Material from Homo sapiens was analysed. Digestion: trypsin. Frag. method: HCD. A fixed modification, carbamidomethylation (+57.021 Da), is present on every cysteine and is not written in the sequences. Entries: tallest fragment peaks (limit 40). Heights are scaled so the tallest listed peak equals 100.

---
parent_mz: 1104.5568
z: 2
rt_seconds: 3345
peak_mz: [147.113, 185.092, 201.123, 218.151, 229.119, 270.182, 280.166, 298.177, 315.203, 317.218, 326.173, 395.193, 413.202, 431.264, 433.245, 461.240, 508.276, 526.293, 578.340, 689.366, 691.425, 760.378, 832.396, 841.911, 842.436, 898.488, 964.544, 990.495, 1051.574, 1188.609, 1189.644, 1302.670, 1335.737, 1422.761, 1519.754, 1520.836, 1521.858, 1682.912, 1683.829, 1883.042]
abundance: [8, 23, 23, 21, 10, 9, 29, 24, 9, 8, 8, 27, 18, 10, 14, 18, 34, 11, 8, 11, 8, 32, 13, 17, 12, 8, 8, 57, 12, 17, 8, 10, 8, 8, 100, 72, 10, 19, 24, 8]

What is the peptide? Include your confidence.
DLPSLYPSFHSASDIFNVAK [near certain]

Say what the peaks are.
y14 1519.754, y18^2+ 990.495, b5-H2O 508.276, y14^2+ 760.378, b4-H2O 395.193, a3 298.177, a2 201.123, int PS 185.092, y2 218.151, int PSLY 461.240, b4 413.202, y15^2+ 841.911, y11 1188.609, b5 526.293, y4 431.264, b2 229.119, y3 317.218, y5 578.340, y6 691.425, b3 326.173, y1 147.113

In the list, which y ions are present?
y1, y2, y3, y4, y5, y6, y11, y14, y15 and y18.

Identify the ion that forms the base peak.
The m/z 1519.754 peak is y14, meaning the last 14 residues (PSFHSASDIFNVAK), charge 1+.

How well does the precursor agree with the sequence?
Using the theoretical m/z of 1104.5522, one obtains an error of +4.1 ppm.

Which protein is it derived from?
N-acetylglucosamine-1-phosphotransferase subunits alpha/beta (GNPTAB, Q3T906), residues 153 to 172.